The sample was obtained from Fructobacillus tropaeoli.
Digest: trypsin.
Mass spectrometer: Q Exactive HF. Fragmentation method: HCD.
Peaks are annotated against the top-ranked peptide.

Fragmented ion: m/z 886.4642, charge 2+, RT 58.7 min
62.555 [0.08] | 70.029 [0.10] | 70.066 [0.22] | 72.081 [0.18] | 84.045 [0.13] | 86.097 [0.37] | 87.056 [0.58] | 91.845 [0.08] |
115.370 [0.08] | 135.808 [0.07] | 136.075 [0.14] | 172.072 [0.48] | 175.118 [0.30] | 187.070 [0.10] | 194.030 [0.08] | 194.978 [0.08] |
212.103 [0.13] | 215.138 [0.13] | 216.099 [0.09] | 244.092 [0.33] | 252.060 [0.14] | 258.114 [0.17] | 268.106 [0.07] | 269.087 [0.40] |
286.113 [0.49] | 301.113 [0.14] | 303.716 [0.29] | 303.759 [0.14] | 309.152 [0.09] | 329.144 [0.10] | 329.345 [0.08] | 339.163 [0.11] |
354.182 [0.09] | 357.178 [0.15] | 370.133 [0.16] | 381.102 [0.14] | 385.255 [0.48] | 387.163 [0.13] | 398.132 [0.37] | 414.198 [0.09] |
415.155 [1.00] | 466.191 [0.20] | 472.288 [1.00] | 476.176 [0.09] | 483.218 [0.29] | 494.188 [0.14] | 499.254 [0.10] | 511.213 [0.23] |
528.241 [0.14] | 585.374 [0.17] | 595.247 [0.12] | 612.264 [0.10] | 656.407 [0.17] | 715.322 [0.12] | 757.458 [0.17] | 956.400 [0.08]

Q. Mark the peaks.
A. 175.118 [y1 +R]; 385.255 [y3 +PI]; 472.288 [y4 +S]; 585.374 [y5 +I]; 656.407 [y6 +A]; 757.458 [y7 +T]; 172.072 [b2 +NG]; 286.113 [b3 +N]; 415.155 [b4 +E]; 528.241 [b5 +L]; 268.106 [b3-H2O]; 269.087 [b3-NH3]; 398.132 [b4-NH3]; 511.213 [b5-NH3]; 612.264 [b6-NH3]; 87.056 [a1]; 387.163 [a4]; 187.070 [internal GE]; 215.138 [internal LT]; 216.099 [internal NE-CO]; 244.092 [internal NE]; 301.113 [internal GNE]; 339.163 [internal NEL-H2O]; 357.178 [internal NEL]; 414.198 [internal GNEL]; 70.066 [imm P]; 84.045 [imm E-H2O]; 86.097 [imm L/I]

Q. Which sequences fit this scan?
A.
* NGNELTSIGETAISPIR (confidence 99%)